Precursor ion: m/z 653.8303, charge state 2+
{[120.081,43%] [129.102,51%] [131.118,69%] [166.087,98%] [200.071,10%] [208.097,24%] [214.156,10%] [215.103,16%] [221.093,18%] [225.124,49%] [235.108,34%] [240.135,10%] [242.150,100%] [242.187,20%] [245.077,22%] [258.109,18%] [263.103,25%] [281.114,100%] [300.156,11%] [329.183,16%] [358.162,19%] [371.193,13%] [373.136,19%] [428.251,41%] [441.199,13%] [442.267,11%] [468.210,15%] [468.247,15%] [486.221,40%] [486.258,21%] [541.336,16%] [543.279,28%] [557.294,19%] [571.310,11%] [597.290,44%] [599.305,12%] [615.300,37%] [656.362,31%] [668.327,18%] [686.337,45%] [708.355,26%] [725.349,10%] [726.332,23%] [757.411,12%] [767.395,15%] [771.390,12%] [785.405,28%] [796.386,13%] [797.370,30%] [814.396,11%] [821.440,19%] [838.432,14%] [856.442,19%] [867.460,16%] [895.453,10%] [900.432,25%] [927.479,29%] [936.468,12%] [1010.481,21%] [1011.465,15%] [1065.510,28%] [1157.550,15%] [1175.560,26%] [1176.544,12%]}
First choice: IQEDLKEAVDF (confidence 0.99)
Modified residues: none | Formula: C58H91N13O21 | Explained intensity: 58% | Cleavages seen: 9 of 10 | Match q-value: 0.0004 | Taxon: Caenorhabditis elegans | Measured neutral mass: 1305.646 Da | Residues whose order the peaks leave open: K6-E7
Fragment assignments:
  120.08 immonium F
  166.09 y1
  214.16 a2
  215.10 internal-VD
  225.12 b2-NH3
  242.15 b2
  242.19 internal-LK
  245.08 internal-ED
  258.11 internal-QE
  263.10 y2-H2O
  281.11 y2
  300.16 internal-EAV
  329.18 internal-KEA
  358.16 internal-EDL
  371.19 b3
  373.14 internal-QED
  428.25 internal-KEAV
  442.27 internal-LKEA
  468.21 b4-H2O
  486.22 b4
  486.26 internal-EDLK
  571.31 a5
  597.29 y10^2+
  599.31 b5
  708.36 y6
  821.44 y7
  838.43 b7-H2O
  856.44 b7
  927.48 b8
  936.47 y8
  1065.51 y9
  1175.56 y10-H2O
  1176.54 y10-NH3

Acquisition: Organism of origin: Caenorhabditis elegans. The sample: strain: syp-4::ha(ie29); gfp::cosa-1(meIs8); genotype: HA-tagged SYP-4, GFP-tagged COSA-1; material: meiotic nuclei from germline; time: young adult (48 hours after L1); medium: peptone-enriched nematode growth medium with E. coli OP50; treatment: bait: anti-HA antibody (SYP-4::HA); extract: anti-HA immunoprecipitation, in-gel digestion. The protein sample was treated with chymotrypsin for digestion.